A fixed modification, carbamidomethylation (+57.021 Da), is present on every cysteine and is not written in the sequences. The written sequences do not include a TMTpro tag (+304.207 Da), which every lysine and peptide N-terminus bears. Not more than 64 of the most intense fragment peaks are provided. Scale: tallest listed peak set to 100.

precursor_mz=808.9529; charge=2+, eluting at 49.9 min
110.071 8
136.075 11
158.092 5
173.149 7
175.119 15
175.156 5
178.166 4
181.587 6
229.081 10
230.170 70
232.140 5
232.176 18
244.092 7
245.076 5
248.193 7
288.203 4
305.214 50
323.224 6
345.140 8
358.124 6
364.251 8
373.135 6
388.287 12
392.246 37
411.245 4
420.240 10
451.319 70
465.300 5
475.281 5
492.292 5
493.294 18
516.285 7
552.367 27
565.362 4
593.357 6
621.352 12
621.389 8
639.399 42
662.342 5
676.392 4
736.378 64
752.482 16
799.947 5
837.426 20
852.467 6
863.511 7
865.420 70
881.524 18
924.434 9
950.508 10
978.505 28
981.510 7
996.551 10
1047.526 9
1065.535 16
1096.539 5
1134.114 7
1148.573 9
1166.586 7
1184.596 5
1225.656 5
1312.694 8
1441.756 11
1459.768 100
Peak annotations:
  451.32 y1
  552.37 y2
  639.40 y3
  752.48 y4
  881.52 y5
  996.55 y6
  1225.66 y8
  392.25 b1
  493.29 b2
  621.35 b3
  736.38 b4
  865.42 b5
  978.51 b6
  1065.54 b7
  1166.59 b8
  621.39 y3-H2O
  863.51 y5-H2O
  475.28 b2-H2O
  1047.53 b7-H2O
  1148.57 b8-H2O
  364.25 a1
  465.30 a2
  593.36 a3
  837.43 a5
  950.51 a6
  799.95 precursor-H2O(2+)
  244.09 int. QD
  245.08 int. DE
  345.14 int. TQD
  373.14 int. QDE
  305.21 tag ion
Proposed sequence: STQDELSTK - almost certain, 99%
Mods: only the fixed ones
Chemical formula: C56[13C]14H119N13[15N]4O25
Monoisotopic mass: 1615.8914 Da
Bond coverage: 8 of 8
Protein's organism: Mus musculus
Neutral mass: 1615.891 Da

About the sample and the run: The sample was obtained from Mus musculus. Conditions of this sample: material: chondrocytes; extract: total protein (unenriched); fraction: 09. Protein digestion was performed with trypsin. Recorded on Orbitrap Fusion Lumos.